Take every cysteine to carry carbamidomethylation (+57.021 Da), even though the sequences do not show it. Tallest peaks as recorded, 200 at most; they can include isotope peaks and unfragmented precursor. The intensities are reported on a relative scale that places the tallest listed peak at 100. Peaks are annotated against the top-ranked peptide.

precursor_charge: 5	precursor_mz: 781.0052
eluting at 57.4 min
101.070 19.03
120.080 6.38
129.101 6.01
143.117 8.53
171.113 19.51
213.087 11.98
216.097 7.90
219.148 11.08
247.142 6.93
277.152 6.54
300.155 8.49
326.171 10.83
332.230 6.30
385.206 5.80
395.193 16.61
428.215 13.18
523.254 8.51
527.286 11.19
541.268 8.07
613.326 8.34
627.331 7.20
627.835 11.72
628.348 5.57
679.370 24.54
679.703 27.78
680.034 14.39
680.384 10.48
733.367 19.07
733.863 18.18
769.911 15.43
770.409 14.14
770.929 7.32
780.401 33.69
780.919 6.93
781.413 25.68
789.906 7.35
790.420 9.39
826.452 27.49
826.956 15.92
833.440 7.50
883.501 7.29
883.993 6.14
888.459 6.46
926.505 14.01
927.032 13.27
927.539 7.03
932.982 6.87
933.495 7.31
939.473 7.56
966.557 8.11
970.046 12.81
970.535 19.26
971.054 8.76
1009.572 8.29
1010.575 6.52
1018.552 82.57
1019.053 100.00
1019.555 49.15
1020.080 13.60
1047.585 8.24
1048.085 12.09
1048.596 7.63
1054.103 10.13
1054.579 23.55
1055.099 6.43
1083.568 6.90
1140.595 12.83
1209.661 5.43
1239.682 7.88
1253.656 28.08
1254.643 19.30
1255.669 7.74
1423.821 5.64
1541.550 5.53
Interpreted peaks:
- y3, 332.230
- y11, 1239.682
- y14^2, 769.911
- y15^2, 826.452
- y17^2, 926.505
- y18^2, 970.046
- y19^2, 1018.552
- y19^3, 679.370
- b2, 171.113
- b3, 300.155
- b4, 428.215
- b5, 527.286
- b12, 1253.656
- b12^2, 627.331
- b14^2, 733.367
- b15^2, 789.906
- b16^2, 833.440
- b18^2, 932.982
- y1-H2O, 129.101
- y23-NH3^2, 1209.661
- b17-H2O^2, 888.459
- a2, 143.117
- internal PD, 213.087
- internal SQ, 216.097
- internal DIP, 326.171
- internal VGID, 385.206
- imm Q, 101.070
- b12^2 isotope, 627.835
- y19^3 isotope, 679.703
- y19^3 2nd isotope, 680.034
- b14^2 isotope, 733.863
- y14^2 isotope, 770.409
- y15^2 isotope, 826.956
- y19^2 isotope, 1019.053
- y19^2 2nd isotope, 1019.555
Interpretation: VAEQVGIDRGDIPDLSQAPSSLLDALEQHLASLEGKK as its M+1 isotope
Probability correct: 80%
Also possible: VAEQVGIDRGDIPDLSQ[Deamidated]APSSLLDALEQHLASLEGKK - 10%
Protein match: Phosphatidylinositol-binding clathrin assembly protein (PICALM, Q13492)
Location: 253-289

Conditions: Sample organism: Homo sapiens. Enzyme used for proteolysis: trypsin. MS/MS fragmentation: HCD.